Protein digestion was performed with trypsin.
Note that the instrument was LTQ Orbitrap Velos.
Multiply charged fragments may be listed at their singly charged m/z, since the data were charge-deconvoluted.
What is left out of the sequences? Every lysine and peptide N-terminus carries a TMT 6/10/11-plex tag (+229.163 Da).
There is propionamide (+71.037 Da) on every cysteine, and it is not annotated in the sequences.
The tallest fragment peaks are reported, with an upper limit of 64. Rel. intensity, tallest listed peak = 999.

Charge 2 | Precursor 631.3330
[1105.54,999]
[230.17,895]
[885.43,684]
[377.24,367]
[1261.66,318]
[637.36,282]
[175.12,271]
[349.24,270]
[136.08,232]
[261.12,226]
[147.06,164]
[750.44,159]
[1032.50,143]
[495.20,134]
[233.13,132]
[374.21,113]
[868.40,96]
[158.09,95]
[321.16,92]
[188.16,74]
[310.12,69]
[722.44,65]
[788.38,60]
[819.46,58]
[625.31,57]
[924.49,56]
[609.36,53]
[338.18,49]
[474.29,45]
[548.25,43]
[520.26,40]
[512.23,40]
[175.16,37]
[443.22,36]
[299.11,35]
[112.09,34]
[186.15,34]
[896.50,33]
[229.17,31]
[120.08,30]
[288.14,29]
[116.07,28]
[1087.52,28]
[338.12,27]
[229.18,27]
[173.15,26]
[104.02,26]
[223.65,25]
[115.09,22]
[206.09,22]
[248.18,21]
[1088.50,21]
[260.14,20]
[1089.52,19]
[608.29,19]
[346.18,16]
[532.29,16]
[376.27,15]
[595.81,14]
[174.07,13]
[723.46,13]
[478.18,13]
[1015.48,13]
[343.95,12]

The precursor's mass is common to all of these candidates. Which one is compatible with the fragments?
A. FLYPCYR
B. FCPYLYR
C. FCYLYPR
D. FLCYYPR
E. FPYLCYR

The answer is E, FPYLCYR. Matching b and y ions: 8 for A, 6 for B, 4 for C, 4 for D and 12 for E.

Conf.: almost certain
Ion assignments: cleaved tag at 230.17; y6 at 885.43; b1 at 377.24; prec at 1261.66; b3 at 637.36; y1 at 175.12; a1 at 349.24; imm(Y) at 136.08; int. PY at 261.12; b4 at 750.44; y3-NH3 at 495.20; int. PY-CO at 233.13; int. PYL at 374.21; y6-NH3 at 868.40; y1-NH3 at 158.09; y2-NH3 at 321.16; int. CY-CO at 310.12; a4 at 722.44; y5 at 788.38; y4 at 625.31; b5 at 924.49; a3 at 609.36; y2 at 338.18; b2 at 474.29; int. PYLC at 548.25; y3 at 512.23; y6++ at 443.22; imm(R-NH3) at 112.09; a5 at 896.50; imm(F) at 120.08; int. LC at 288.14; int. CY at 338.12; int. LC-CO at 260.14; y4-NH3 at 608.29